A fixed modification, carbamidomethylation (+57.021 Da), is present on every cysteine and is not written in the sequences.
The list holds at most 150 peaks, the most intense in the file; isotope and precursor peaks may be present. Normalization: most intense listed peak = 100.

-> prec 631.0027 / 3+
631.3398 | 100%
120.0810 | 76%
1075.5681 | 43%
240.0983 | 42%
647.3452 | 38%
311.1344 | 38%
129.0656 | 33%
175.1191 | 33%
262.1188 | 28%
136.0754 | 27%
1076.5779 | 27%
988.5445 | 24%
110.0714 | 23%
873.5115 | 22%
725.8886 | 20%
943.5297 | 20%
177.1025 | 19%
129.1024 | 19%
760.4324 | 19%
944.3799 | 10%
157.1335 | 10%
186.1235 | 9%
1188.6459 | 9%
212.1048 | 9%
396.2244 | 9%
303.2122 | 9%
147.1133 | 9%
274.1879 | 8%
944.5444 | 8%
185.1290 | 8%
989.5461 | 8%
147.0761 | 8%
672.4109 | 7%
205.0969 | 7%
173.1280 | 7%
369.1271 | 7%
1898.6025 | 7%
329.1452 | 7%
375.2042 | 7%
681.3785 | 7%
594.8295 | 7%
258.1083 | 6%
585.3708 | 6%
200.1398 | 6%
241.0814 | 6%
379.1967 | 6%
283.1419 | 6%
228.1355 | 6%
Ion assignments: 175.1191 [y1 +R], 303.2122 [y2 +K], 647.3452 [y5 +SQE], 760.4324 [y6 +L], 873.5115 [y7 +L], 988.5445 [y8 +D], 1075.5681 [y9 +S], 1188.6459 [y10 +L], 594.8295 [y10²⁺], 258.1083 [b2 +EQ], 329.1452 [b3 +A], 240.0983 [b2-H2O], 241.0814 [b2-NH3], 311.1344 [b3-H2O], 157.1335 [internal-AI-CO], 185.1290 [internal-AI], 200.1398 [internal-NL-CO], 228.1355 [internal-NL], 262.1188 [internal-FN], 375.2042 [internal-IFN], 120.0810 [Imm-F], 989.5461 [y8 isotope], 1076.5779 [y9 isotope]
Matches:
  EQAIFNLSDLLSQEKR	high, 99%
Theoretical neutral mass: 1889.9847 Da
Precursor mass error: +0.8 ppm
Bonds covered: 10 of 15
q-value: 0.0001
Protein: SEC7 domain-containing protein (A0A3Q7GH03)
Stretches of unproven order: E1-Q2, I4-N6, S12-E14

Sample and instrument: The analysed material came from Solanum lycopersicum. Sample details: strain: Micro-Tom; material: stamens from 10 mm floral buds. Proteins were proteolysed with trypsin. The measurements were made on Q Exactive.